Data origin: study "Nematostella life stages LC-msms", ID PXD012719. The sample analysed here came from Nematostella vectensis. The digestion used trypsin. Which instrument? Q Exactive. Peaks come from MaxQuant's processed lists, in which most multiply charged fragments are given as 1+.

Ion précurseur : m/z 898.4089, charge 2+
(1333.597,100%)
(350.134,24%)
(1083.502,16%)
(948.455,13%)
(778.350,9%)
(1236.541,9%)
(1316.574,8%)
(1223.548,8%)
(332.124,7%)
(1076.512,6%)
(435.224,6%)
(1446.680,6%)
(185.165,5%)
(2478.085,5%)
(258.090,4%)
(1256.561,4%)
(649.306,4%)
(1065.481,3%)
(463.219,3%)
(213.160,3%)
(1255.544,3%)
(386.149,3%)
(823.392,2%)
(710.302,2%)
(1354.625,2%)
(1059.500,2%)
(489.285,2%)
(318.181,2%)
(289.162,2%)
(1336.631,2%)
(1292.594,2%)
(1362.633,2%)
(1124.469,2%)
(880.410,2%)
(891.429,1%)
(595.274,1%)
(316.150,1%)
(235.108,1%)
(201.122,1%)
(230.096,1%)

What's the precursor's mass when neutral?
1794.803 Da, which is the difference m/z − 1.00728 multiplied by 2.

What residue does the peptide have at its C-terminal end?
R, that is, arginine.

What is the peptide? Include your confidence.
FSDLPC[Carbamidomethyl]QGIEC[Carbamidomethyl]SLNR
Probability: 0.99

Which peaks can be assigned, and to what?
201.122 int. SL, 230.096 int. PC[Carbamidomethyl]-CO, 235.108 b2+, 258.090 int. PC[Carbamidomethyl], 289.162 y2+, 316.150 int. SDL, 332.124 b3-H2O+, 350.134 b3+, 386.149 int. PC[Carbamidomethyl]Q, 435.224 a4+, 463.219 b4+, 649.306 y5+, 778.350 y6+, 891.429 y7+, 948.455 y8+, 1076.512 y9+, 1236.541 y10+, 1316.574 y11-NH3+, 1333.597 y11+, 1446.680 y12+